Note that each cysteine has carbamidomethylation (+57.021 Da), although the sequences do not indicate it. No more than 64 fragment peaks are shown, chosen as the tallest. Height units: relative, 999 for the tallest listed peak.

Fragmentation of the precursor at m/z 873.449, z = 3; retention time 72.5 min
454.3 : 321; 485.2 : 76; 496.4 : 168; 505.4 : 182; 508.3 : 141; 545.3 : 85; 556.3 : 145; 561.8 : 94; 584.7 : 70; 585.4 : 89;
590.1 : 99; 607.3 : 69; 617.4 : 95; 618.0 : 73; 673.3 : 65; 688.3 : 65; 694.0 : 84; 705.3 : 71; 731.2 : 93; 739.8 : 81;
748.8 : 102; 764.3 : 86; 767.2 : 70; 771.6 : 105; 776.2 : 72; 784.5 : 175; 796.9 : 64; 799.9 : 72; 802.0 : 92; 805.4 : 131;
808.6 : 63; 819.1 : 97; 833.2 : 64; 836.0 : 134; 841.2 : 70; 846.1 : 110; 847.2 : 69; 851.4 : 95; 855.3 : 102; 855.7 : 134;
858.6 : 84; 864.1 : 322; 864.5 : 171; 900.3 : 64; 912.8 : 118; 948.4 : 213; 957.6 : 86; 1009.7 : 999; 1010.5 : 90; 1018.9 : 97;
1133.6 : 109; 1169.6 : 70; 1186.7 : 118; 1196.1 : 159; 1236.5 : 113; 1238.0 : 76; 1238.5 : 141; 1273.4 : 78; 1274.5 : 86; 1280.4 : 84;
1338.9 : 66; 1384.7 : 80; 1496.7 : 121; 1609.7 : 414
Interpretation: KVTNFDQDGQFSELPQTTKPPLK (confidence 0.99)
Modified residues: none
Formula: C117H184N30O38
Calculated monoisotopic mass: 2617.3388 Da
Species: Prymnesium parvum
Neutral mass: 2617.325 Da
Explained peaks: 1009.7 = y_9, 1609.7 = b_14, 454.3 = y_4, 948.4 = b_8, 505.4 = y_9(2+), 784.5 = y_7, 1196.1 = y_21(2+), 836.0 = y_15(2+), 805.4 = b_14(2+) or a_7, 1496.7 = b_13, 912.8 = y_8, 1133.6 = b_10, 748.8 = b_13(2+), 1018.9 = b_18(2+), 617.4 = y_11-H2O(2+), 561.8 = y_10(2+), 1010.5 = y_9+i, 764.3 = y_20(3+), 957.6 = y_17(2+), 1280.4 = b_11, 705.3 = b_6, 1338.9 = y_12, 688.3 = b_6-NH3, 833.2 = b_7

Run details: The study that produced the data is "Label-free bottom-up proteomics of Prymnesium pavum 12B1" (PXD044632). Sample source (organism): Prymnesium parvum. Conditions of this sample: strain: 12B1; material: lyophilized cell pellet; extract: tryptic peptides (urea/SDS lysate). The digesting enzyme was trypsin. Note that the data were acquired on Orbitrap Fusion with CID fragmentation. Low-resolution MS/MS; allow 0.5 m/z on fragment masses.